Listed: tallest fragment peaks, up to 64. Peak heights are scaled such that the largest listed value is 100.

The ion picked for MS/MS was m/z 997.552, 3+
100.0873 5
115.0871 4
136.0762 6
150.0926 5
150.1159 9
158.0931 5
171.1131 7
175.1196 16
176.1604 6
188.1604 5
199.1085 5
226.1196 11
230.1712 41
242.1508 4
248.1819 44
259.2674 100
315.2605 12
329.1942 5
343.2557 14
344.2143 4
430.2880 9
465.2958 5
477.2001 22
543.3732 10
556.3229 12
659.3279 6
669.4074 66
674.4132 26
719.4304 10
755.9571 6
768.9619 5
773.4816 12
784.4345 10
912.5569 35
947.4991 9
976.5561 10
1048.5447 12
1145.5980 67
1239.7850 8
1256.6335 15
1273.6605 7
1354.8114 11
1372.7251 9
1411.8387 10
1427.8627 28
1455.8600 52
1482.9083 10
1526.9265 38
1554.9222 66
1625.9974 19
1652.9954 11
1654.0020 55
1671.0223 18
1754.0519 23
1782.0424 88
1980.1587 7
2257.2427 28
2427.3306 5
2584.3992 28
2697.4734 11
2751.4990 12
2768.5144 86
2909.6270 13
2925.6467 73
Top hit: (tmt)-LSLMVRPQLSTVVQPTYDIGAVAM(ox)R
P(correct): 0.99
Modifications: a TMT 6/10/11-plex tag on the N-terminus and oxidation on M24; Calculated mass: 2989.6296 Da; Explained intensity: 61%; Backbone bonds with an ion: 13 of 24; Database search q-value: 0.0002; Order taken from the database: P7-S10, P15-T16, Y17-M24
Assigned peaks: {"b14": 1782.04, "y11-CH4SO": 1145.60, "b12": 1554.92, "y7-CH4SO": 669.41, "b13": 1654.00, "b11": 1455.86, "whole tag": 230.17, "a12": 1526.93, "b6-NH3": 912.56, "y24-CH4SO": 2584.40, "a11": 1427.86, "b4": 674.41, "a14": 1754.05, "internal PTYD": 477.20, "a13": 1626.00, "y1": 175.12, "b1": 343.26, "b5": 773.48, "y10-CH4SO": 1048.54, "y6-CH4SO": 556.32, "a1": 315.26, "b10": 1354.81, "y8-CH4SO": 784.43, "b11-H2O++": 719.43, "b3": 543.37, "y13-CH4SO": 1372.73, "b2": 430.29, "y9-CH4SO": 947.50, "b16": 1980.16, "y12-CH4SO": 1273.66, "Y immonium": 136.08, "y1-NH3": 158.09, "b6++": 465.30, "b12-H2O++": 768.96, "y3-CH4SO": 329.19, "internal IGA": 242.15}

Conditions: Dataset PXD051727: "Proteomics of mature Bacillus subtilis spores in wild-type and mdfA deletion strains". Organism(s): Bacillus subtilis PY79. Proteins were cut into peptides with trypsin. Acquisition instrument: Orbitrap Fusion.